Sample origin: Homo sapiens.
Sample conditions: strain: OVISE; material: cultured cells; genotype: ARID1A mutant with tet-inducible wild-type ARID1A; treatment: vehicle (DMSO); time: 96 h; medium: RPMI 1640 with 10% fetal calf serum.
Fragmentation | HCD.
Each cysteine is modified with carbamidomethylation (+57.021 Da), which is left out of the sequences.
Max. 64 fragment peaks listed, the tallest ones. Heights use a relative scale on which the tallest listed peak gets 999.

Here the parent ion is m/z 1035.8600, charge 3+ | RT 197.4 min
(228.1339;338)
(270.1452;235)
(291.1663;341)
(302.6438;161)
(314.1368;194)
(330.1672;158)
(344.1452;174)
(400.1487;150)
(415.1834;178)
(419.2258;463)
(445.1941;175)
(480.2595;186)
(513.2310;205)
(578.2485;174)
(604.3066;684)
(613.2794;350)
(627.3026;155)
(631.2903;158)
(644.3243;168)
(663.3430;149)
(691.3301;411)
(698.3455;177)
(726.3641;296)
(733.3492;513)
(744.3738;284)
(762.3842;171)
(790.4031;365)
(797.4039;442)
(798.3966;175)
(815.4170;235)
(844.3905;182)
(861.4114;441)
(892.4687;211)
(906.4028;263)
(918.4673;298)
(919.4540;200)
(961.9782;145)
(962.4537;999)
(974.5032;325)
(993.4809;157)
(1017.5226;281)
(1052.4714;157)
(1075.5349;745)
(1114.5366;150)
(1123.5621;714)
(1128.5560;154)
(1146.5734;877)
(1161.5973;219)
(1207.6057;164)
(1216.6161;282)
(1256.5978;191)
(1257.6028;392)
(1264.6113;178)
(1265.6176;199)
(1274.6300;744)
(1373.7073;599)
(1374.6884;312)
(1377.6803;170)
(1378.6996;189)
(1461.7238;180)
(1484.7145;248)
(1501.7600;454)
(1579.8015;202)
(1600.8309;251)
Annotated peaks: y3 +GSK 291.1663 | y5 +GA 419.2258 | y7 +GQ 604.3066 | y8 +E 733.3492 | y9 +Q 861.4114 | y10 +T 962.4537 | y11 +L 1075.5349 | y12 +A 1146.5734 | y13 +Q 1274.6300 | y14 +V 1373.7073 | y15 +Q 1501.7600 | y16 +V 1600.8309 | b6 631.2903 | b7 +L 744.3738 | b8 +A 815.4170 | b11 +PDT 1128.5560 | y9-17 844.3905 | y13-17 1257.6028 | y15-17 1484.7145 | b3-18 270.1452 | b6-18 613.2794 | b7-18 726.3641 | b8-18 797.4039 | int VQ 228.1339 | int PDT 314.1368 | int TLD 330.1672 | int LDD 344.1452 | int DDLA 415.1834 | int TLDD 445.1941 | int PDTTY 578.2485 | int PDTTYL 691.3301
Best candidate: SVTLDDLAPDTTYLVQVQALTQEGQGAGSK
Conf.: secure
Not ruled out: none close
Theoretical neutral mass: 3104.5514 Da | Mass error: +2.2 ppm | Cleavages seen: 16 of 29 | Source protein: Ephrin type-A receptor 2 (EPHA2, P29317) | Protein positions: 491-520 | Order not fixed by the main ion series: S1-D6, P9-T11, T12-L14, G24-Q25, G26-A27, G28-K30